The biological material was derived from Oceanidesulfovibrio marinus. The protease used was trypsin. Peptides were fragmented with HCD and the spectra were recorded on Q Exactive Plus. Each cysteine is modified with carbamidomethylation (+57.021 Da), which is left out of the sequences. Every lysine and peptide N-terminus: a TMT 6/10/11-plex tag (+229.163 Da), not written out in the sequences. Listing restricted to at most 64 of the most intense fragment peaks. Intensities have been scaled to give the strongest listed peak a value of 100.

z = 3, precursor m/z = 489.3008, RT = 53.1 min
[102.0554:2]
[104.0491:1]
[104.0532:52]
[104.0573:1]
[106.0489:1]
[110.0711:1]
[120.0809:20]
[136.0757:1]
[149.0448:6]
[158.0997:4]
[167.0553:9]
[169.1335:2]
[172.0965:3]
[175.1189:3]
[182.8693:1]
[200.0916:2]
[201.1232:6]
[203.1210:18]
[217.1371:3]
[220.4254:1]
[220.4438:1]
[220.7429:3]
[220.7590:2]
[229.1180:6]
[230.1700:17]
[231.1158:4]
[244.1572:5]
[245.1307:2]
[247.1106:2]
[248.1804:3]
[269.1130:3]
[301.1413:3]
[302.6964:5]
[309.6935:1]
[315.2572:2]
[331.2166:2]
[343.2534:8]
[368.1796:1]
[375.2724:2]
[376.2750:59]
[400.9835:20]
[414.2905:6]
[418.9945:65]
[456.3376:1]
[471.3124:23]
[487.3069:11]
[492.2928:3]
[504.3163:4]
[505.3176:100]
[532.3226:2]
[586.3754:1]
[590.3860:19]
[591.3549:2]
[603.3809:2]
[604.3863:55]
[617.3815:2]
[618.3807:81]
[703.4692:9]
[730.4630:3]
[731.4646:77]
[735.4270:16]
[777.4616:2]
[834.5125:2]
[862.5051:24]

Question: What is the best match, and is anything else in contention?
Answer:
- LAGFLMVEK, 0.99

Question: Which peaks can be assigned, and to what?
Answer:
  376.28 y1 +K
  505.32 y2 +E
  604.39 y3 +V
  302.70 y3^2
  735.43 y4 +M
  343.25 b1 +L
  414.29 b2 +A
  471.31 b3 +G
  618.38 b4 +F
  731.46 b5 +L
  862.51 b6 +M
  487.31 y2-H2O
  244.16 y2-H2O^2
  586.38 y3-H2O
  315.26 a1
  590.39 a4
  703.47 a5
  834.51 a6
  201.12 int. VE-CO
  203.12 int. MV-CO
  217.14 int. LM-CO
  229.12 int. VE
  231.12 int. MV
  245.13 int. LM
  102.06 imm(E)
  104.05 imm(M)
  120.08 imm(F)
  230.17 tag ion

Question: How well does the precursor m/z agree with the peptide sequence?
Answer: Calculated m/z: 489.2999; error: +1.7 ppm.

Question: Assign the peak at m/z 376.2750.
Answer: The identity of the m/z 376.2750 peak is y1: the last residue (K), charge 1+.

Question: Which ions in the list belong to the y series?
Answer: y1, y2, y3 and y4.